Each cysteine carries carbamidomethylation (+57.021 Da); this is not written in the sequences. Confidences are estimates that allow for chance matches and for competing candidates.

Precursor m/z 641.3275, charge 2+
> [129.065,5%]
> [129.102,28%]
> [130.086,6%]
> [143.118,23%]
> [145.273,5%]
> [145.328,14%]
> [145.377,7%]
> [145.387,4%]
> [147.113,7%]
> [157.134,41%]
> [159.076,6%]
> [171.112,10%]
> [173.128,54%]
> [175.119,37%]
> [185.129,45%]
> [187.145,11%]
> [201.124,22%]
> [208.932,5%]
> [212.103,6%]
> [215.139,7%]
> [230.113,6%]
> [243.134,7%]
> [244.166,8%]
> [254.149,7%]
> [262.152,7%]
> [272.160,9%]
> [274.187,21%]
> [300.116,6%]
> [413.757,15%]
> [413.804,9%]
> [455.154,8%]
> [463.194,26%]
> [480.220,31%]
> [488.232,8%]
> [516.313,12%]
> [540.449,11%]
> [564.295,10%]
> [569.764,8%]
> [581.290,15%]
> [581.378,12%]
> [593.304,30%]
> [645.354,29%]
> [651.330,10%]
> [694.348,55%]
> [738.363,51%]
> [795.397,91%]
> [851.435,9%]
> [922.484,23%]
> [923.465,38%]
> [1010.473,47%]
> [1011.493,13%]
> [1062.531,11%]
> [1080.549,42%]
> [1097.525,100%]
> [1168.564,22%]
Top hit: IASSQTTIW[Dioxidation]SR
Estimated probability: 90%
Lower-ranked matches: none close
Modified residues: dioxidation on W9
Molecular formula: C54H88N16O20
Protein: Protein FAM83D (FAM83D, Q9H4H8)
Organism: Homo sapiens
Matched peaks:
y9	1097.53
y6	795.40
y5	694.35
b2	185.13
a2	157.13
y7	923.47
y1	175.12
y3	480.22
y4	593.30
y3-NH3	463.19
y10	1168.56
internal TI-CO	187.15
b3	272.16
a3	244.17
y2	262.15
b3-H2O	254.15
internal TI	215.14
internal QT	230.11
internal AS	159.08
internal QT-H2O	212.10

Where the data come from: The sample was obtained from Homo sapiens. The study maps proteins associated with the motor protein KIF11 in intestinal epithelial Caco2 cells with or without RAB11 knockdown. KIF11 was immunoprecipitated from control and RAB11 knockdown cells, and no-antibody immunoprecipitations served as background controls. Experimental condition: strain: Caco2; material: cell lysate immunoprecipitate; genotype: control; treatment: anti-KIF11 immunoprecipitation. Protein digestion was performed with trypsin. Fragment spectra were generated by HCD and measured on Q Exactive HF.